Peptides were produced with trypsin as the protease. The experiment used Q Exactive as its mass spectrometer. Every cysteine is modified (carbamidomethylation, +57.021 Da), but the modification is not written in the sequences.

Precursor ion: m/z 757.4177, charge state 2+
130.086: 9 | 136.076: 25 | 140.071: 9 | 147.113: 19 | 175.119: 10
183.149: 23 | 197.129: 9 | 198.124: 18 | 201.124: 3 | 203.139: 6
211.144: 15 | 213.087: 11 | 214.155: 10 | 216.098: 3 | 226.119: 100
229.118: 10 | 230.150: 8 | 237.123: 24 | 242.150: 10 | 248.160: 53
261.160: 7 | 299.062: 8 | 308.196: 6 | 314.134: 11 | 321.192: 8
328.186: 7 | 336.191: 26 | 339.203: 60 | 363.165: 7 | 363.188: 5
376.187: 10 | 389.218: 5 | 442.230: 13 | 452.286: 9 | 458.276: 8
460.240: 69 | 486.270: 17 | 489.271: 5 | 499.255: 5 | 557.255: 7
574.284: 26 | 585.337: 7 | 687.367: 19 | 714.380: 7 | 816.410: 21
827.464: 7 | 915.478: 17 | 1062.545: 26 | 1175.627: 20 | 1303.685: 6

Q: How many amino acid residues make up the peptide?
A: It has 13 residues.

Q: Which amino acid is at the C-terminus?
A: K (lysine).

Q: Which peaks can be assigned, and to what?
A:
147.113  y1+
248.160  y2+
363.188  y3+
460.240  y4+
574.284  y5+
687.367  y6+
816.410  y7+
915.478  y8+
1062.545  y9+
1175.627  y10+
1303.685  y11+
211.144  b2+
339.203  b3+
452.286  b4+
827.464  b7+
130.086  y1-NH3+
230.150  y2-H2O+
442.230  y4-H2O+
557.255  y5-NH3+
321.192  b3-H2O+
183.149  a2+
198.124  int. PQ-CO
201.124  int. VE-CO
213.087  int. PD
214.155  int. QL-CO
226.119  int. PQ
229.118  int. VE
242.150  int. QL
261.160  int. LF
314.134  int. PDT
376.187  int. FVE
389.218  int. QLF
486.270  int. PQLF
489.271  int. LFVE
585.337  int. PQLFV
714.380  int. PQLFVE

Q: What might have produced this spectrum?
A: {"IPQLFVEINPDTK": "99%"}

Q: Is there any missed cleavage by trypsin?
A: There are none.

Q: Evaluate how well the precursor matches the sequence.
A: The calculated m/z equals 757.4167; accordingly, the error equals +1.4 ppm.